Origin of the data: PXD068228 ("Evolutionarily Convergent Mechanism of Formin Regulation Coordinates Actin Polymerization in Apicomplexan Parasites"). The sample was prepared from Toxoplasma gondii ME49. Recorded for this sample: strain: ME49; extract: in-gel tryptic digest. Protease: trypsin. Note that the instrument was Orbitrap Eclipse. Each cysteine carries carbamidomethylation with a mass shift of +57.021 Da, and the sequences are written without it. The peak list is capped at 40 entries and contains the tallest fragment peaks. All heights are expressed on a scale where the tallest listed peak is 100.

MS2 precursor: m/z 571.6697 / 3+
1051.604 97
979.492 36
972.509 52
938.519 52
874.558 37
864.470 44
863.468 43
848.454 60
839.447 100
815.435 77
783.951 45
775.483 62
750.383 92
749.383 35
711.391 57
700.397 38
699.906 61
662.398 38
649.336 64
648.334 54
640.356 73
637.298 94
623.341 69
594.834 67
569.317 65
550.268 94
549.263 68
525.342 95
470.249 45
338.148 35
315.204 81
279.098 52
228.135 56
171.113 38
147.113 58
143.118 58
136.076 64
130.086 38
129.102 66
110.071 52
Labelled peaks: y1 +K 147.113 | y3 +PA 315.204 | y5 +PL 525.342 | y6 +H 662.398 | y7 +L 775.483 | y8 +V 874.558 | b4 470.249 | b5 +V 569.317 | b6 +A 640.356 | b7 +A 711.391 | b8 +Q 839.447 | b9 +V 938.519 | b10 +L 1051.604 | b11++ +H 594.834 | b13++ +PL 699.906 | b15++ +PA 783.951 | y1-H2O 129.102 | y1-NH3 130.086 | internal-VA-CO 143.118 | internal-VA 171.113 | internal-QV 228.135 | imm. H 110.071
Ranking:
1) RQANVAAQVLHPLPAK - 0.99
Modifications: none; Elemental formula: C76H129N25O20; Mass error: +1.6 ppm; Cleavages seen: 10 of 15; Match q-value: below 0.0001; Measured neutral mass: 1711.987 Da; Order not shown by the fragments: R1-N4, P12-L13, P14-A15